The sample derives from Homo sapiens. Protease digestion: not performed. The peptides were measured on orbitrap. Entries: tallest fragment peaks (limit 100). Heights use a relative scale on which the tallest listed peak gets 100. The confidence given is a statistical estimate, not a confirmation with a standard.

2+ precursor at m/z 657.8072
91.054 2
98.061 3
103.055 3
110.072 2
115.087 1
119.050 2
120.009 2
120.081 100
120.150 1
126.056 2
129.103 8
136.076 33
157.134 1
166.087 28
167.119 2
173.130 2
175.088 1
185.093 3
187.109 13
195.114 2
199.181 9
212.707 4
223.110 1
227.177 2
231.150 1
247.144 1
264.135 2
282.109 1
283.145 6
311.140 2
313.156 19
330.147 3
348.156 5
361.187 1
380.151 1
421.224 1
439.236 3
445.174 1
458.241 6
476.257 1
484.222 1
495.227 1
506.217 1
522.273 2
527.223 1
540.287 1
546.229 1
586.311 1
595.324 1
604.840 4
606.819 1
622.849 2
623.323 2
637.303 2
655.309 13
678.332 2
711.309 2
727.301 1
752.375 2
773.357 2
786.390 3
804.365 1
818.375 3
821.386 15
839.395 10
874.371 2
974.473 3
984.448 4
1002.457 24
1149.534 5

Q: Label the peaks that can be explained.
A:
* 120.08 = F immonium
* 136.08 = Y immonium
* 166.09 = y1
* 185.09 = internal PS
* 283.15 = internal FY-CO
* 311.14 = internal FY
* 313.16 = y2
* 330.15 = internal PSY-H2O
* 348.16 = internal PSY
* 421.22 = b3-H2O
* 439.24 = b3
* 495.23 = internal PSYF
* 522.27 = b4-H2O
* 540.29 = b4
* 637.30 = b5-H2O
* 655.31 = b5
* 752.38 = b6
* 821.39 = b7-H2O
* 839.40 = b7
* 984.45 = b8-H2O
* 1002.46 = b8
* 1149.53 = b9

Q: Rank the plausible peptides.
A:
#1 KFYTDPSYFF	99%

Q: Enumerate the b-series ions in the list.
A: b3, b4, b5, b6, b7, b8 and b9.

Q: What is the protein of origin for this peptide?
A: Actin-binding protein WASF2 (WASF2, Q9Y6W5), residues 148 to 157; the same sequence is also encoded elsewhere (other genes: 1).

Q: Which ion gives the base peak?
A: m/z 120.081 is labelled F immonium, which refers to the immonium ion of phenylalanine.